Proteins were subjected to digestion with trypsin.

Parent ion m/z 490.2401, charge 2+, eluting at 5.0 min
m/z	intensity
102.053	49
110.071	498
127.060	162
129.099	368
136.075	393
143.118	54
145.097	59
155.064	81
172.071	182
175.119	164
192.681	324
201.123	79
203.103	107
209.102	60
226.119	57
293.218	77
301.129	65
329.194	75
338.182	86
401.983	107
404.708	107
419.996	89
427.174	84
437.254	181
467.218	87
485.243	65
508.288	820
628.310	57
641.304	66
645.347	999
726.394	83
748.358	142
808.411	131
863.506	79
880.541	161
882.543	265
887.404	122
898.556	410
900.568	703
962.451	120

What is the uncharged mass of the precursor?
978.466 Da = 2 × (m/z − 1.00728).

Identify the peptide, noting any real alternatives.
1) GNYHAVYR: 0.99

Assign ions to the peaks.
{"immonium H": 110.071, "immonium Y": 136.075, "b2": 172.071, "y1": 175.119, "internal HA": 209.102, "internal YH": 301.129, "y2": 338.182, "y6²⁺": 404.708, "y3": 437.254, "y4": 508.288, "y5": 645.347, "y6": 808.411}

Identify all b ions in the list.
b2.

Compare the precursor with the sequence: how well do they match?
The computed m/z is 490.2409; the error is therefore -1.5 ppm.